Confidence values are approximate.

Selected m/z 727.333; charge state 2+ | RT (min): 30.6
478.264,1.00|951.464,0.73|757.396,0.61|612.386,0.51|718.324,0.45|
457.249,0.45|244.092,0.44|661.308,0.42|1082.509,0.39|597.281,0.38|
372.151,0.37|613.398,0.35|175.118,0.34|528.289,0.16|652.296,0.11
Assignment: DQQMGHTQAGPQR
ID confidence: firm, 99%
Modifications: none
Elemental formula: C57H92N22O21S
Theoretical neutral mass: 1452.6528 Da
Explained intensity: 71%
From protein: DNA replication and repair protein RecF (recF, Q88RW7)
Protein positions: 243-255
Taxon: Pseudomonas putida
Measured neutral mass: 1452.651 Da
Peak annotations:
y1: 175.118
b2: 244.092
b3: 372.151
y4: 457.249
y5: 528.289
y11-NH3²⁺: 597.281
y12-NH3²⁺: 661.308
precursor-H2O²⁺: 718.324
y7: 757.396
y9: 951.464
y10: 1082.509

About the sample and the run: The sample originates from Pseudomonas putida KT2440. Experimental condition: strain: PaW85 (KT2440 isogenic); material: whole cells; genotype: wild type; medium: M9 glucose + casamino acids; time: mid-log phase. Digestion of the proteins employed trypsin. MS instrument: LTQ Orbitrap XL.